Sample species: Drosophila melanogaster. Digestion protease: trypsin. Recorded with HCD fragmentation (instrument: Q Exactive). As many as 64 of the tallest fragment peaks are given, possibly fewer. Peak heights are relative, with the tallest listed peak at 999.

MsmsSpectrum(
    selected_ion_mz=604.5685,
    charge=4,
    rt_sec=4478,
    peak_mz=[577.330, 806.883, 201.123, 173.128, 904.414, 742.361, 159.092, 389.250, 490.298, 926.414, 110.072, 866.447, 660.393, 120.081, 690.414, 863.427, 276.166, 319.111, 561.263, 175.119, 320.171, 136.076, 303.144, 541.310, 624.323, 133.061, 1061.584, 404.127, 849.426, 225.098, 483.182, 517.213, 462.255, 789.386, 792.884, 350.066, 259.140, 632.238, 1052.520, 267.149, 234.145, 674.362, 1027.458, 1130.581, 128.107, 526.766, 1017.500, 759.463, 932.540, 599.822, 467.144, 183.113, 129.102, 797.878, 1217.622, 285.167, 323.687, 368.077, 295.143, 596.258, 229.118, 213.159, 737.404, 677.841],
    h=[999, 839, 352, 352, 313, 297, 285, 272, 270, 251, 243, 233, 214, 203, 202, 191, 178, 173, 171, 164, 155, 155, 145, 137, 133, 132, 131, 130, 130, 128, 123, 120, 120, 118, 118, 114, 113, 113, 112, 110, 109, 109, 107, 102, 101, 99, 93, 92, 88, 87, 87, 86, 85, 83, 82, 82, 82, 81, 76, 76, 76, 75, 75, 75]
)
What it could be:
  YRPSGLDDLISHEEIISTITR - 99%
Matched intensity: 61%; Backbone bonds with an ion: 16 of 20; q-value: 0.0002; Source protein: Activator 1 subunit 5 (RfC3, Q9VKW3); Species: Drosophila melanogaster; Stretches of unproven order: Y1-R2, P3-L6
Fragment annotation:
* 577.330 = y5
* 806.883 = b14++
* 201.123 = IS internal
* 173.128 = IS-CO internal
* 904.414 = b8
* 742.361 = b13++
* 389.250 = y3
* 490.298 = y4
* 110.072 = Imm-H
* 690.414 = y6
* 863.427 = b15++
* 276.166 = y2
* 175.119 = y1
* 320.171 = b2
* 136.076 = Imm-Y
* 303.144 = b2-NH3
* 1061.584 = y9
* 225.098 = SH internal
* 483.182 = SHEE internal
* 789.386 = b7
* 259.140 = y2-NH3
* 674.362 = b6
* 1130.581 = b10
* 1017.500 = b9
* 932.540 = y8
* 599.822 = y10++
* 183.113 = IS-H2O internal
* 797.878 = b14-H2O++
* 1217.622 = b11
* 229.118 = LD internal
* 677.841 = b12++